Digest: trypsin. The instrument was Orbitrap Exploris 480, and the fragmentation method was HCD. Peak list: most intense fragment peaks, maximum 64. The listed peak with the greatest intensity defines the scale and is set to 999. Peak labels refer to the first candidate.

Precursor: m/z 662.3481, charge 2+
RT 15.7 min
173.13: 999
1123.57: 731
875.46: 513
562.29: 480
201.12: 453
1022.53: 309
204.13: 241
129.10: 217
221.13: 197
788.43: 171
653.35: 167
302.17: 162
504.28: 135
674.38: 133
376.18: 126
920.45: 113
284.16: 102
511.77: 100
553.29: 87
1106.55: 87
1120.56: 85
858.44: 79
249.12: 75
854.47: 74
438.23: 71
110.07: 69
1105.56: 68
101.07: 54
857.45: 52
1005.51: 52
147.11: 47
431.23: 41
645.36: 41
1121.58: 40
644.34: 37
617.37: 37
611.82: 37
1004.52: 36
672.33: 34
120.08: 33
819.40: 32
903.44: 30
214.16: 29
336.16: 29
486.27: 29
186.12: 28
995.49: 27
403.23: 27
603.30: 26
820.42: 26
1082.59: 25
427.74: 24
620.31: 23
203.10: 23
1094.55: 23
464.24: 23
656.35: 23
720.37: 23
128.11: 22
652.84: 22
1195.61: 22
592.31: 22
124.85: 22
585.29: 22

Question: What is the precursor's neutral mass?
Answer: First m/z − 1.00728, then × 2: 1322.682 Da.

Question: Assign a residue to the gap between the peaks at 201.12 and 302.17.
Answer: The step is 101.05; threonine (T) has residue mass 101.05 and matches it.

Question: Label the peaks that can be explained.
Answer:
a2	173.13
y11	1123.57
y9	875.46
y11++	562.29
b2	201.12
y10	1022.53
y2	204.13
y1-H2O	129.10
int TF-CO	221.13
y8	788.43
precursor-H2O++	653.35
b3	302.17
y5	504.28
y7	674.38
y4	376.18
b3-H2O	284.16
y10++	511.77
y11-H2O++	553.29
y11-NH3	1106.55
b11	1120.56
y9-NH3	858.44
int TF	249.12
y9++	438.23
y11-H2O	1105.56
y9-H2O	857.45
y1	147.11
b4-H2O	431.23
y6	617.37
y12++	611.82
y10-H2O	1004.52
immonium F	120.08
int TFS	336.16
y5-H2O	486.27
y2-H2O	186.12
b8	820.42

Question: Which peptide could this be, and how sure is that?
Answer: TVTFSNGLKGDGK [99%]